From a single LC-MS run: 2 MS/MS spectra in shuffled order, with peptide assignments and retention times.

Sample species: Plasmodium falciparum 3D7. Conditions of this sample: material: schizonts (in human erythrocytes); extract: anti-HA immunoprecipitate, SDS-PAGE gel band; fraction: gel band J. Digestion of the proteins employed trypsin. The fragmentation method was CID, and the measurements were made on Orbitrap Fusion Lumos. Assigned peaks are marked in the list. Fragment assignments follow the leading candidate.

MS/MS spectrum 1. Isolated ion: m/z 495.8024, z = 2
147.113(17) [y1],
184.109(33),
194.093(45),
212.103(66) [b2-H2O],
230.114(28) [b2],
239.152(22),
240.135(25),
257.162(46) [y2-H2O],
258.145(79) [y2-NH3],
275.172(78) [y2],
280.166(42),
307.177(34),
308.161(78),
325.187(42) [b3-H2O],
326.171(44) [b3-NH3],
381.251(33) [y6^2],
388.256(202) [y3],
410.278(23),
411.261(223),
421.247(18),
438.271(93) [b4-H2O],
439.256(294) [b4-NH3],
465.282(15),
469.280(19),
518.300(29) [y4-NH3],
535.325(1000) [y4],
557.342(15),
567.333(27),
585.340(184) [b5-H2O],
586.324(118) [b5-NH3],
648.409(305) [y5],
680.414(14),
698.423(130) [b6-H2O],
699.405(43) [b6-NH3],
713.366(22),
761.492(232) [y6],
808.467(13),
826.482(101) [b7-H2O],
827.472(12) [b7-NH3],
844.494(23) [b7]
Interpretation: QTIIFIQK, probability 99%
Retention time: 50.2 min

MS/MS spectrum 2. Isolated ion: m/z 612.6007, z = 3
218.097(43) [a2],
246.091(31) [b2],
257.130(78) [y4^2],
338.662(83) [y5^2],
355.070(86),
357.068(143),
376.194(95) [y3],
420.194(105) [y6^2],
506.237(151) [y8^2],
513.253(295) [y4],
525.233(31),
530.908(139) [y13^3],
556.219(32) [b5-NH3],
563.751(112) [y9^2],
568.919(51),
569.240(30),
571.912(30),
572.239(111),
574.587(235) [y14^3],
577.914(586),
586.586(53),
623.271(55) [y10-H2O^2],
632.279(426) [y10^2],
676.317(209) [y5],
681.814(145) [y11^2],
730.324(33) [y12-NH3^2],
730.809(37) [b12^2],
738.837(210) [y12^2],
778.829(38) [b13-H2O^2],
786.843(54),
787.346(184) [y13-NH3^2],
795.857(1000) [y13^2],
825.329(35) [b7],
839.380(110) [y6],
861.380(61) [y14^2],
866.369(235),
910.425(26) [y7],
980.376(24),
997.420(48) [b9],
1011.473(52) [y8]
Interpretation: NMNNVHDTAYYHNSR, probability 99%
Retention time: 21.1 min